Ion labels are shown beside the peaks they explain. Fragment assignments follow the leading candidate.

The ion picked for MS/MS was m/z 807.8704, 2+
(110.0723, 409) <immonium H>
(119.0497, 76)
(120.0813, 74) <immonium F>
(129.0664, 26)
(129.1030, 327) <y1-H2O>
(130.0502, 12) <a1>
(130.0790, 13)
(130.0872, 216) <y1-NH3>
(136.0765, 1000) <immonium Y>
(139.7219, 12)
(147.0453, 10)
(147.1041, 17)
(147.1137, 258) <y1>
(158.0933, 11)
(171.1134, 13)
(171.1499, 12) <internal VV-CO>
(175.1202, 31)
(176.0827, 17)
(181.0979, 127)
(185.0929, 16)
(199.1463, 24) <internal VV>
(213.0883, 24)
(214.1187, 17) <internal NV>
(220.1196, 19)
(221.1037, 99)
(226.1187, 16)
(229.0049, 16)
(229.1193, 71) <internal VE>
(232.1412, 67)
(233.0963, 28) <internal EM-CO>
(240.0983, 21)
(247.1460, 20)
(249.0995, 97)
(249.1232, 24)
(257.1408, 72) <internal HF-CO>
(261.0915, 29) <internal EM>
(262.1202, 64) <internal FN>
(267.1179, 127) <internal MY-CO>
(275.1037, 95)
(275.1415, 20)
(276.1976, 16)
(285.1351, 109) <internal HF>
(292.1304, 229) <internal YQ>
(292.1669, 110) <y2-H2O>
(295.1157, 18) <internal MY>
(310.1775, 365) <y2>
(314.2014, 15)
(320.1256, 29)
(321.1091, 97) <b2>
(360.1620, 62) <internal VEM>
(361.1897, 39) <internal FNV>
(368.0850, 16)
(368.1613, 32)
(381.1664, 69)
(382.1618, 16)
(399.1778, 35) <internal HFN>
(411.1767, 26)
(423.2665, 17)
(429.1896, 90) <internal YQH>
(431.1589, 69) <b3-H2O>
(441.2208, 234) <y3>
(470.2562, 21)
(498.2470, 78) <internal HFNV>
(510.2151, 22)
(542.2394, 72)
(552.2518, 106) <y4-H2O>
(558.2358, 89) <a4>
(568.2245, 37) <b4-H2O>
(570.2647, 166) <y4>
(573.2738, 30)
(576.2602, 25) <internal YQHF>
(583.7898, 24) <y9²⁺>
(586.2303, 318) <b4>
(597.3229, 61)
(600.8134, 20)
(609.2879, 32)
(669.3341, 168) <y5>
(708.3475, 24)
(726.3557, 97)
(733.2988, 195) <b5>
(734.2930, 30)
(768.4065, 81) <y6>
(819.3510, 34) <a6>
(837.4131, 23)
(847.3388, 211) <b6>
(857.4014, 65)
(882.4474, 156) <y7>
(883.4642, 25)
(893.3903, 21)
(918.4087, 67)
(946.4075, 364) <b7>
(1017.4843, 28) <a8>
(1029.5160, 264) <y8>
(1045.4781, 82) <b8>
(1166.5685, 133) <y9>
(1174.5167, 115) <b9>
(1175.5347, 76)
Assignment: [+42.0106]-DYQHFNVVEMYK
Est. probability: 99%
Chemical formula: C74H103N17O22S
Calculated monoisotopic mass: 1613.7184 Da
Explained intensity: 79%
Bonds covered: 10 of 11
Species: Homo sapiens
Residues the ladder does not order: D1-Y2

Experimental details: Biological source: Homo sapiens. enzyme=trypsin. Fragmented by HCD.